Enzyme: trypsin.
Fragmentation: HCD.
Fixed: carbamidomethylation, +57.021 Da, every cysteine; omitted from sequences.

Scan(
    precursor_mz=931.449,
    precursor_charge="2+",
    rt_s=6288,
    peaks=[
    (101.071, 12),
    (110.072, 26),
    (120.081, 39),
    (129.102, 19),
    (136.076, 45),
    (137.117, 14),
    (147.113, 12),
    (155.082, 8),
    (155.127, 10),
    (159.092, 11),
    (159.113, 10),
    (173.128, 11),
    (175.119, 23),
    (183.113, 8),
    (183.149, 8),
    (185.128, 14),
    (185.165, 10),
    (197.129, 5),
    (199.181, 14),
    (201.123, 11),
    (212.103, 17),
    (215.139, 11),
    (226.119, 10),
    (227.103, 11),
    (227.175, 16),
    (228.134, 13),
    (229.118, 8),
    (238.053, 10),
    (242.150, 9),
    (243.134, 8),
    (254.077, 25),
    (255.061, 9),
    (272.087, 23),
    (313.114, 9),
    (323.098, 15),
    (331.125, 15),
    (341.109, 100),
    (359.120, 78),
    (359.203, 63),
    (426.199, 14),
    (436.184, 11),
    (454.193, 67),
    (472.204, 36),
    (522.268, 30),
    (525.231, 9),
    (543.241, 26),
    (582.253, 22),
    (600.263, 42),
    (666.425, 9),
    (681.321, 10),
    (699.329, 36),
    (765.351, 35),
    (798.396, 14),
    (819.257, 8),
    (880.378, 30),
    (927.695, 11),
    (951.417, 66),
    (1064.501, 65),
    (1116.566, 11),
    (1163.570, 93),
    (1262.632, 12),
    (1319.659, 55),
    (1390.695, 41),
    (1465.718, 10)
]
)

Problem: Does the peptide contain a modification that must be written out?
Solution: Yes, report acetylation on the N-terminus.

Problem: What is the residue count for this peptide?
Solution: A total of 17 residues.

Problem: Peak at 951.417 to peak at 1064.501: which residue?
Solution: A difference of 113.084 is observed; it matches leucine or isoleucine (L/I), residue mass 113.084.

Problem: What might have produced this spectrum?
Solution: [+42.0106]-NDSLAGVVIADNEYPSR (99%)

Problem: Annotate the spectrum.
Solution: 175.119 y1, 359.203 y3, 522.268 y4, 765.351 y6, 880.378 y7, 951.417 y8, 1064.501 y9, 1163.570 y10, 1262.632 y11, 1319.659 y12, 1390.695 y13, 272.087 b2, 359.120 b3, 472.204 b4, 543.241 b5, 600.263 b6, 699.329 b7, 798.396 b8, 254.077 b2-H2O, 255.061 b2-NH3, 341.109 b3-H2O, 454.193 b4-H2O, 525.231 b5-H2O, 582.253 b6-H2O, 681.321 b7-H2O, 331.125 a3, 173.128 internal-SL-CO, 183.113 internal-SL-H2O, 185.128 internal-LA, 201.123 internal-SL, 228.134 internal-AGV, 242.150 internal-LAG, 136.076 immonium Y

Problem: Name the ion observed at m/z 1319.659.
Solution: For m/z 1319.659, the assignment is y12: the last 12 residues (GVVIADNEYPSR), charge 1+.

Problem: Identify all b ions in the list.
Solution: b2, b3, b4, b5, b6, b7 and b8.

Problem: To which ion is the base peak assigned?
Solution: m/z: 341.109 | Ion: b3-H2O | Description: the first 3 residues (NDS), charge 1+ after loss of water